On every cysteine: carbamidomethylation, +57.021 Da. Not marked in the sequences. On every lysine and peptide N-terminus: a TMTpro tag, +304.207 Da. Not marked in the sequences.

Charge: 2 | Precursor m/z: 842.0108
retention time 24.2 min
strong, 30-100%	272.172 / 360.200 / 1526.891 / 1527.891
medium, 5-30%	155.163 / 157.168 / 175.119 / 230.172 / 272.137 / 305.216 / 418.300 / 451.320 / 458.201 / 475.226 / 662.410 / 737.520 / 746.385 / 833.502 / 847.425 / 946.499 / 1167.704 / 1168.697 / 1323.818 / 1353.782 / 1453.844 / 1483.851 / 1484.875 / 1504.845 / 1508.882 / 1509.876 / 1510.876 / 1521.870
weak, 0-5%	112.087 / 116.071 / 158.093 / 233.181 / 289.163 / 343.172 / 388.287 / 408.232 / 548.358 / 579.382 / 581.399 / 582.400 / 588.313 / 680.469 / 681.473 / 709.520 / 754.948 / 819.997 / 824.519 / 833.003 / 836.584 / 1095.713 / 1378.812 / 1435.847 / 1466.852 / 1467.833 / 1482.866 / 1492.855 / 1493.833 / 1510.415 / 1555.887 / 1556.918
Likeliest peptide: KVTGTLDANR
Confidence: very high, 99%
Modifications: only the fixed ones
Theoretical neutral mass: 1681.9972 Da
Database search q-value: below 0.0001
From protein: Fascin (Fscn1, Q61553)
Residues the ladder does not order: G4-T5
Ion assignments:
  112.087 Imm-R-NH3
  158.093 y1-NH3
  175.119 y1
  272.137 y2-NH3
  289.163 y2
  305.216 tag ion
  343.172 y3-NH3
  360.200 y3
  458.201 y4-NH3
  475.226 y4
  548.358 b5^2+
  588.313 y5
  662.410 b7^2+
  709.520 a1
  737.520 b1
  746.385 y7
  754.948 b9^2+
  833.003 p-H2O^2+
  833.502 p-NH3^2+
  836.584 b2
  847.425 y8
  946.499 y9
  1095.713 b5
  1323.818 b7
  1508.882 b9

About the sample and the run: Biological source: Mus musculus. Enzyme: trypsin. Measured on Orbitrap Fusion Lumos.